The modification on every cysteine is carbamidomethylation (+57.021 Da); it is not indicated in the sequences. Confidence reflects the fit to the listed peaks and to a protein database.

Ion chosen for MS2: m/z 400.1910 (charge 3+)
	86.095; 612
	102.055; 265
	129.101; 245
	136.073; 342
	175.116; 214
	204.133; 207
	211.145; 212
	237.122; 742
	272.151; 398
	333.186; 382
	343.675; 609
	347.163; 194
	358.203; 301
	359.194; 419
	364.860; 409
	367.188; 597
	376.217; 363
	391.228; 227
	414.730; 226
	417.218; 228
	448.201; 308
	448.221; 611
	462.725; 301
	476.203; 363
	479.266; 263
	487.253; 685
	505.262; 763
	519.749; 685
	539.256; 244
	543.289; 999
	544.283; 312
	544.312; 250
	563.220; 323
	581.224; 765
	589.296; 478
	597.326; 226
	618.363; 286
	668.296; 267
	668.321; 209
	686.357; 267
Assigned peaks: 376.217 = y3 +QTK; 505.262 = y4 +E; 367.188 = y6++ +DL; 581.224 = b5; 129.101 = y1-H2O; 358.203 = y3-H2O; 359.194 = y3-NH3; 487.253 = y4-H2O; 563.220 = b5-H2O; 86.095 = immonium L/I; 102.055 = immonium E; 136.073 = immonium Y
Likeliest peptide: YSQSDLEQTK, probability 90%
Modified residues: none
Mass error: -0.1 ppm
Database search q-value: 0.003
Species: Homo sapiens
Neutral mass: 1197.551 Da
Order not shown by the fragments: Y1-S4, Q8-K10

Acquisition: Species: Homo sapiens. Deep proteome profiling of a human induced pluripotent stem cell line by single-shot LC-MS/MS on a two-meter monolithic silica C18 capillary column without prefractionation. there are no experimental groups. Recorded for this sample: strain: 414C2 induced pluripotent stem cell line; material: cells. Proteolytic enzyme: trypsin. These spectra were measured on TripleTOF 5600.